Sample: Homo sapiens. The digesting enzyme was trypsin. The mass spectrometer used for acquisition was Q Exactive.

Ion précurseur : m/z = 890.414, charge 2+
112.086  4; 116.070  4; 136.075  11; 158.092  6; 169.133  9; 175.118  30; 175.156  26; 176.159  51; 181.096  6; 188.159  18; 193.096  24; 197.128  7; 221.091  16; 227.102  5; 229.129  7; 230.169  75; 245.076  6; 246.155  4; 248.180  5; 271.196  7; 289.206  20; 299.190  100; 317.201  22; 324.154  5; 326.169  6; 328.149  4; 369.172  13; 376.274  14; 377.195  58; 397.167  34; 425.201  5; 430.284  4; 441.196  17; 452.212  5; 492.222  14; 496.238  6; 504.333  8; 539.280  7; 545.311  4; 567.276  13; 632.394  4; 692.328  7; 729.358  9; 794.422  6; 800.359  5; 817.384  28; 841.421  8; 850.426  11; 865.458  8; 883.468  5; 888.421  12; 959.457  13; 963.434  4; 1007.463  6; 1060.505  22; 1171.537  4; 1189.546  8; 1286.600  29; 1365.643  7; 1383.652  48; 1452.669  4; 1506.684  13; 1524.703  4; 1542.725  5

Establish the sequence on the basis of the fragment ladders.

A neutral mass of 1778.813 Da follows from the precursor at m/z 890.414 with charge 2+.

Reading the y ions from the C-terminus, with water plus a proton (19.018) as the start:
y1 175.118: +156.100 = R
y2 246.155: +71.037 = A
y3 377.195: +131.040 = M
y4 492.222: +115.027 = D
y? 817.384: +325.162 = unidentified residues
y? 888.421: +71.037 = A
y? 959.457: +71.036 = A
y? 1189.546: +230.089 = a gap that could be E + T, or M + V
y? 1286.600: +97.054 = P
y? 1383.652: +97.052 = P
Delta (MH+ - last y): 396.17 = S(+79.97) with the terminal +229.16

Stepping through the b ions from the N-terminus, beginning from a proton (1.007):
b1 397.167: +396.160 = S(+79.97) with the terminal +229.16
b? 963.434: +566.267 = unidentified residues

Reading, N- to C-terminus: [TMT6plex]-S[Phospho]PP{230.089}AA{325.162}DMAR (unresolved stretches are given as masses).

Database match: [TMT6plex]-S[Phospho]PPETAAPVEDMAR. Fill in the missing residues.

ET weighs 230.090, for the gap of 230.089.
PVE weighs 325.164, for the gap of 325.162.
The whole peptide comes to 1778.811 Da, against 1778.813 measured.

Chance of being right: 0.99
Ions assigned: 175.12 y1, 246.16 y2, 377.20 y3, 492.22 y4, 817.38 y7, 888.42 y8, 959.46 y9, 1189.55 y11, 1286.60 y12, 1383.65 y13, 692.33 y13(2+), 397.17 b1, 963.43 b7, 158.09 y1-NH3, 229.13 y2-NH3, 800.36 y7-NH3, 1171.54 y11-H2O, 1365.64 y13-H2O, 794.42 b6-H3PO4, 865.46 b7-H3PO4, 369.17 a1, 841.42 prec-H3PO4(2+), 324.15 int(PPE), 326.17 int(PVE), 328.15 int(PET), 425.20 int(PPET), 441.20 int(PVED), 496.24 int(PPETA), 567.28 int(PPETAA), 112.09 imm R-NH3, 230.17 intact tag